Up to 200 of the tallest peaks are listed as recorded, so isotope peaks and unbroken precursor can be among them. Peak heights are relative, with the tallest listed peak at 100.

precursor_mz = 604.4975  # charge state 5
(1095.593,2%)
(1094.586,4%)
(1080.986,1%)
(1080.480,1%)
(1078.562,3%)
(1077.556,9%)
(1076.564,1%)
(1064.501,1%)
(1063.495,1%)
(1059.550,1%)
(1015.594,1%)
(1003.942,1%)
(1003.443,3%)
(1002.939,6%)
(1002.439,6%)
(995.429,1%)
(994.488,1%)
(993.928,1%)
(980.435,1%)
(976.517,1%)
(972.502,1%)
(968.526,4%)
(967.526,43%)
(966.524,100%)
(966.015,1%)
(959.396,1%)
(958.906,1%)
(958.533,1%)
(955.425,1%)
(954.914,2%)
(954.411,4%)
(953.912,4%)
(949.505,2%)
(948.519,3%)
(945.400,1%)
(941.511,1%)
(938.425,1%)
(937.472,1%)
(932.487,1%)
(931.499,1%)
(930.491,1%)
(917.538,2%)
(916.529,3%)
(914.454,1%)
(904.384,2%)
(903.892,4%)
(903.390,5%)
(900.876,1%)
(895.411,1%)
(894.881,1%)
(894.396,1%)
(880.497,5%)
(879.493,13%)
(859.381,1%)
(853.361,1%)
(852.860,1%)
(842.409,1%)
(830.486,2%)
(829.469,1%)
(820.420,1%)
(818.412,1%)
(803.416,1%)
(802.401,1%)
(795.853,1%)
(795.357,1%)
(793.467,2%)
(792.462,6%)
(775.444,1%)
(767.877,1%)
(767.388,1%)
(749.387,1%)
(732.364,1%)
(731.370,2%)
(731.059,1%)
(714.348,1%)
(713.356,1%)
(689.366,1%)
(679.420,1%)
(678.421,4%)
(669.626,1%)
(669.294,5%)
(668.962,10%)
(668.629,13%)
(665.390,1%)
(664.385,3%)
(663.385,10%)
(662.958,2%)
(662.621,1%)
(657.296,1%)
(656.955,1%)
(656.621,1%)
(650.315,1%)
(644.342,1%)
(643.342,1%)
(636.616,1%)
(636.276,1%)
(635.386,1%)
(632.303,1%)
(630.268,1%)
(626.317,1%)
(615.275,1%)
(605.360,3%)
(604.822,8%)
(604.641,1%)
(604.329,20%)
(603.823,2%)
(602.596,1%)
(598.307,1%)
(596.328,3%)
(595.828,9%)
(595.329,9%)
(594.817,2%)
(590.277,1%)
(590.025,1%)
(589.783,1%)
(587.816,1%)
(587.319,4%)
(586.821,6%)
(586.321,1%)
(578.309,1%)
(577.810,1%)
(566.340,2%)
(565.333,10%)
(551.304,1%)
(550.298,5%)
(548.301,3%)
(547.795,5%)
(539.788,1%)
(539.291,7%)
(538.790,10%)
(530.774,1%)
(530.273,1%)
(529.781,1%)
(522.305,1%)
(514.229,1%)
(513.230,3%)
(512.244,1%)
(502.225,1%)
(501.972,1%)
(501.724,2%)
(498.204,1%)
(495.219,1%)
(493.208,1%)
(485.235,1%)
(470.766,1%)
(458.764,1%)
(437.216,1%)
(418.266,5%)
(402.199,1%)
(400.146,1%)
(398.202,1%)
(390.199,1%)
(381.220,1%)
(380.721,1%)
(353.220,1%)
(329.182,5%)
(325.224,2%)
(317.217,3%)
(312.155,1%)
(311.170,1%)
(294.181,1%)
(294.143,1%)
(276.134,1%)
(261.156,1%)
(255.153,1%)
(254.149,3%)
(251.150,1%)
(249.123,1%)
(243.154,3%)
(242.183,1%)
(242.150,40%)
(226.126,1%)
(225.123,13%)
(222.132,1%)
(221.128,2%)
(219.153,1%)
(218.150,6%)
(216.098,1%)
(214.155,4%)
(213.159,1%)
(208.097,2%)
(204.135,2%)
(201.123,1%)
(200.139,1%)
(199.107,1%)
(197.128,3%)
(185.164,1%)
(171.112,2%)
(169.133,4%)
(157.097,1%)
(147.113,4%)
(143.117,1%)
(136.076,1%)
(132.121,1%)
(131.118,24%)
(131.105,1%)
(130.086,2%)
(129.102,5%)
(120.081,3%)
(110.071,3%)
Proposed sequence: HLEGLLPVGVPTTDTQRTEDTQHCGEGK (0.99)
Mods: none; Monoisotopic mass: 3017.4513 Da; Precursor mass error: -0.0 ppm; Bond coverage: 18 of 27; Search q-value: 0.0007; Protein: Sodium-coupled neutral amino acid transporter 3 (Slc38a3, Q9DCP2); Position in protein: 18-45; Organism: Mus musculus; Order not fixed by the main ion series: H1-L2, E3-G4, T15-D20, T21-Q22, G25-E26
Labelled peaks:
147.113: y1
204.135: y2
390.199: y4
493.208: y5
630.268: y6
859.381: y8
795.357: y14++
852.860: y15++
903.390: y16++
602.596: y16+++
953.912: y17++
636.276: y17+++
1002.439: y18++
668.629: y18+++
1080.480: y20++
251.150: b2
437.216: b4
550.298: b5
663.385: b6
380.721: b7++
916.529: b9
458.764: b9++
1015.594: b10
129.102: y1-H2O
130.086: y1-NH3
894.396: y16-H2O++
894.881: y16-NH3++
945.400: y17-NH3++
993.928: y18-NH3++
949.505: b18-H2O++
522.305: a5
635.386: a6
110.071: imm H
381.220: b7++ iso1
551.304: b5 iso1
636.616: y17+++ iso1
664.385: b6 iso1
665.390: b6 iso2
668.962: y18+++ iso1
669.294: y18+++ iso2
669.626: y18+++ iso3
795.853: y14++ iso1
853.361: y15++ iso1
903.892: y16++ iso1
917.538: b9 iso1
954.411: y17++ iso1
954.914: y17++ iso2
1002.939: y18++ iso1
1003.443: y18++ iso2
1003.942: y18++ iso3
1080.986: y20++ iso1

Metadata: Species in the dataset: Homo sapiens and Mus musculus. The study asks what sacsin, the protein lost in the neurodegenerative ataxia ARSACS, does in neurons. Endogenous sacsin was immunoprecipitated from SH-SY5Y cells differentiated into neurons, with SACS knockout cells as the negative control, to find its interactors. Label-free proteomics compared cerebella of 5-month-old Sacs knockout and wild-type mice (3 each, each injected twice). Conditions of this sample: strain: C57BL/6; material: cerebellum; genotype: wild type; extract: whole tissue lysate (8 M urea); method: Orbitrap Exploris 480. Digested with trypsin. The spectra were recorded with HCD fragmentation.